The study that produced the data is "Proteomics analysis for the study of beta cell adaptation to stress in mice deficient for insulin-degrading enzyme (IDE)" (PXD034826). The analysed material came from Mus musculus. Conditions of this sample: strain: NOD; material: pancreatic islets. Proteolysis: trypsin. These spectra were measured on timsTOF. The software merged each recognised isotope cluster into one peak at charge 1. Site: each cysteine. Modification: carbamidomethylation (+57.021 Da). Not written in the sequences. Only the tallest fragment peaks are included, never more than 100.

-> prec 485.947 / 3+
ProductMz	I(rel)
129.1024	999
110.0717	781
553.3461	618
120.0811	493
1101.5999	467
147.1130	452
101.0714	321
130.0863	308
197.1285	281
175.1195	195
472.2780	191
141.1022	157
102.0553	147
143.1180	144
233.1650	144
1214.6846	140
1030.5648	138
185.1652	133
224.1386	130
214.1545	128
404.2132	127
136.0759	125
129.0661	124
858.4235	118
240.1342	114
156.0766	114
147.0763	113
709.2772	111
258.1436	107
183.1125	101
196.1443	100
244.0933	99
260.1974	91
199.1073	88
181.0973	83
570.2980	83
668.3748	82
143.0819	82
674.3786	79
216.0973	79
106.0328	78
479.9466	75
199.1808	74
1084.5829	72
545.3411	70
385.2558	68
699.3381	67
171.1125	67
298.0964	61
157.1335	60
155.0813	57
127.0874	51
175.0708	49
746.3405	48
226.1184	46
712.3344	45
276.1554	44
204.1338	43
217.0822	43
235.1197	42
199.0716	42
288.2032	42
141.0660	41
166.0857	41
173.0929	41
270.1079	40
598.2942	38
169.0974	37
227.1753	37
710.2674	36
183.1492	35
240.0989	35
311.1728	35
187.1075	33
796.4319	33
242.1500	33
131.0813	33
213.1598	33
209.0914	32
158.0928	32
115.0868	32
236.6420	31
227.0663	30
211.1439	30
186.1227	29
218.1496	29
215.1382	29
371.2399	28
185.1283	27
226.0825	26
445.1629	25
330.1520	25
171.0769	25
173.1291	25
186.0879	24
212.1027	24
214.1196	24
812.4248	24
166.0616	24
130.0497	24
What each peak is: y1 +K (147.11), y4 +ELR (545.34), y5 +E (674.38), y9 (1030.56), y10 +A (1101.60), y11 +I (1214.68), b2 +QL (242.15), y1-H2O (129.10), y1-NH3 (130.09), y10-NH3 (1084.58), b2-H2O (224.14), a1 (101.07), a2 (214.15), precursor-H2O^3+ (479.95), int. AGG (186.09), immonium E (102.06)
Best hit: QLIAGGNKEELRK (0.98)
Modifications: none; Calculated mass: 1454.8205 Da; Share of listed intensity explained: 33%; Cleavages seen: 6 of 12; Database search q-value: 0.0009; Neutral mass: 1454.819 Da; Stretches of unproven order: Q1-L2, G5-K8, E10-R12